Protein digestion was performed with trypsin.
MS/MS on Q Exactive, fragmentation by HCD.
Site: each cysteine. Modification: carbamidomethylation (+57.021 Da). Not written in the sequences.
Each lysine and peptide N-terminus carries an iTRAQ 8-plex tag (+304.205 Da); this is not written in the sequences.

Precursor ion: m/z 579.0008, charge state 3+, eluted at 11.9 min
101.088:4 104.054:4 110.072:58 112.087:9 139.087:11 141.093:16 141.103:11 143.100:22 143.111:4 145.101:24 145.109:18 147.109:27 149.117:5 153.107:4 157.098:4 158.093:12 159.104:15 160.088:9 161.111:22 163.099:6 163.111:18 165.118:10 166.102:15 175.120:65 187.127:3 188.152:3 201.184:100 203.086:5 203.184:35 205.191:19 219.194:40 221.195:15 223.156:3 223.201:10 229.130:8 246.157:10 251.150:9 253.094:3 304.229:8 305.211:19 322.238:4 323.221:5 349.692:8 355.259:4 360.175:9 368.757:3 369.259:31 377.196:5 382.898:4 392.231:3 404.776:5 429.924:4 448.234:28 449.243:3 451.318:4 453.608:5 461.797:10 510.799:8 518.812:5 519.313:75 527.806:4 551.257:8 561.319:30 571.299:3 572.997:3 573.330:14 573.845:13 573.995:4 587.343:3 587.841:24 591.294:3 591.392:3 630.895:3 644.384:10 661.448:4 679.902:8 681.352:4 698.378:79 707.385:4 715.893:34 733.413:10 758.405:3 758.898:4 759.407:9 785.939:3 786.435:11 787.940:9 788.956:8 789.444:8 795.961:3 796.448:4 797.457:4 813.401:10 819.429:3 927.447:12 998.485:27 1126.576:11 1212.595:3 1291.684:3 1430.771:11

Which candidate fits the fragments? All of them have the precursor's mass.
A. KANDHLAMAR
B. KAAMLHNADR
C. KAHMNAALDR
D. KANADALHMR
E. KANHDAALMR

Final answer: A, KANDHLAMAR.

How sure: 0.99
Fragment assignments:
mz,ion
104.054,M immonium
110.072,H immonium
112.087,R-NH3 immonium
158.093,y1-NH3
175.120,y1
203.086,internal AM
223.156,internal HL-CO
229.130,y2-NH3
246.157,y2
251.150,internal HL
253.094,internal DH
305.211,whole tag
349.692,y6++
360.175,y3-NH3
369.259,b1++
377.196,y3
404.776,b2++
448.234,y4
461.797,b3++
510.799,b4-NH3++
519.313,b4++
561.319,y5
572.997,precursor-H2O+++
573.330,precursor-NH3+++
587.841,b5++
644.384,b6++
679.902,b7++
681.352,y6-NH3
698.378,y6
813.401,y7
927.447,y8
998.485,y9